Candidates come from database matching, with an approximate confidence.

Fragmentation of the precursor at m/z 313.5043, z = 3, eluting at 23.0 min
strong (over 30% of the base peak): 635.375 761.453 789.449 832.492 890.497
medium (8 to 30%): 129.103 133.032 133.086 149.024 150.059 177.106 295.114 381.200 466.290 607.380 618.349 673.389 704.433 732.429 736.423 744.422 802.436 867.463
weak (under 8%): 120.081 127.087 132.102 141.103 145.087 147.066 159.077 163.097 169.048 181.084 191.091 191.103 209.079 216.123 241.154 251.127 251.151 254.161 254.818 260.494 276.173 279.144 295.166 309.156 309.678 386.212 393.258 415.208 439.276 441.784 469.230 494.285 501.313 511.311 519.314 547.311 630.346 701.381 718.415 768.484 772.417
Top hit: APRRPGPGM (0.99)
Molecular formula: C39H67N15O10S
Monoisotopic mass: 937.4916 Da
Precursor error: -0.6 ppm
Share of listed intensity explained: 46%
Bonds covered: 5 of 8
Residues whose order the peaks leave open: P2-R4, P5-G6
Fragment matches: 150.059: y1, 867.463: y8, 241.154: b4²⁺, 635.375: b6, 732.429: b7, 789.449: b8, 618.349: b6-NH3, 309.678: b6-NH3²⁺, 772.417: b8-NH3, 141.103: a2, 607.380: a6, 704.433: a7, 761.453: a8, 309.156: int(PGPG)

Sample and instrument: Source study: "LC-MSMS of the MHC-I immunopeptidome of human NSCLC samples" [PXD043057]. The material is from Homo sapiens. Peptides analyzed as is, no protease digest. MS instrument: orbitrap.